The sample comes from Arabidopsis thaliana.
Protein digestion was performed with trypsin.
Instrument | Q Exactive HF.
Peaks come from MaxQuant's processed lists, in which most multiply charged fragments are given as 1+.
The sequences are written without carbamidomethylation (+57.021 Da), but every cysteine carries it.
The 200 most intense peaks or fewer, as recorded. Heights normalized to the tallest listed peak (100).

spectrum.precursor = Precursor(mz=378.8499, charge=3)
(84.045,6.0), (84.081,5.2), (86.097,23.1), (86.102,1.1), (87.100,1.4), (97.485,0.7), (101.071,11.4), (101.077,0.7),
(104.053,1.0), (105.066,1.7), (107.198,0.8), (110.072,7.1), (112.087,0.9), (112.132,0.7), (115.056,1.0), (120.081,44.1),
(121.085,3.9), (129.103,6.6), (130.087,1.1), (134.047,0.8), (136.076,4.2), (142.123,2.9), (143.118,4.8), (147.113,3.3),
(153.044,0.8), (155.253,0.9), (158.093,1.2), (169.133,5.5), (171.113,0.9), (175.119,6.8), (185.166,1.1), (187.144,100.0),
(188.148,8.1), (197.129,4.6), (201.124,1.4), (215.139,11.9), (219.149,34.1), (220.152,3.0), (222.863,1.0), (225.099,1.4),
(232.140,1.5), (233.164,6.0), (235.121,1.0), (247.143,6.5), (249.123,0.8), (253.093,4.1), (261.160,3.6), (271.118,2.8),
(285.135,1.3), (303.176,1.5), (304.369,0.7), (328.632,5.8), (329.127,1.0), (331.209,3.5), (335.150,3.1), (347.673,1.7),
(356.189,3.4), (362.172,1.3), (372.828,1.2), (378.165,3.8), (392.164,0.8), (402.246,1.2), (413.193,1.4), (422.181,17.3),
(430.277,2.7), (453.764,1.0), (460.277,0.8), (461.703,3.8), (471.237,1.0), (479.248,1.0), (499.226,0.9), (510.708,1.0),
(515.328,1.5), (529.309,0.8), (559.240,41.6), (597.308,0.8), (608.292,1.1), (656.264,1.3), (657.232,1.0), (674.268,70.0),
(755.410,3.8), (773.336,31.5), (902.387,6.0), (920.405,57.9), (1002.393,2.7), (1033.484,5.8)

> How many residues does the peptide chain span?
Residue count: 9.

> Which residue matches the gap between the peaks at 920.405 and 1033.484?
Observed 113.079, residue mass 113.084, matched to leucine or isoleucine (L/I).

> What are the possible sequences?
1) TLFVDHSCR: 0.99

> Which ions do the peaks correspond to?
[(86.097, "imm. L/I"), (87.100, "imm. L/I 13C"), (110.072, "imm. H"), (112.087, "imm. R-NH3"), (120.081, "imm. F"), (121.085, "imm. F 13C"), (158.093, "y1-NH3"), (175.119, "y1"), (187.144, "a2"), (188.148, "a2 13C"), (197.129, "b2-H2O"), (215.139, "b2"), (219.149, "int. FV-CO"), (220.152, "int. FV-CO 13C"), (225.099, "int. HS"), (233.164, "int. LF-CO"), (247.143, "int. FV"), (253.093, "int. DH"), (261.160, "int. LF"), (271.118, "y4-H2O 2+"), (328.632, "y5-H2O 2+"), (329.127, "y5-NH3 2+"), (335.150, "y2"), (362.172, "int. FVD"), (422.181, "y3"), (559.240, "y4"), (674.268, "y5"), (773.336, "y6"), (902.387, "y7-H2O"), (920.405, "y7"), (1033.484, "y8")]

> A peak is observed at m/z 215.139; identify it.
The signal at m/z 215.139 corresponds to b2, namely the first 2 residues (TL), charge 1+.

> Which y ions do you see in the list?
y1, y2, y3, y4, y5, y6, y7 and y8.

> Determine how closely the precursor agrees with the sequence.
The m/z should be 378.8502 in theory, so the error is -0.8 ppm.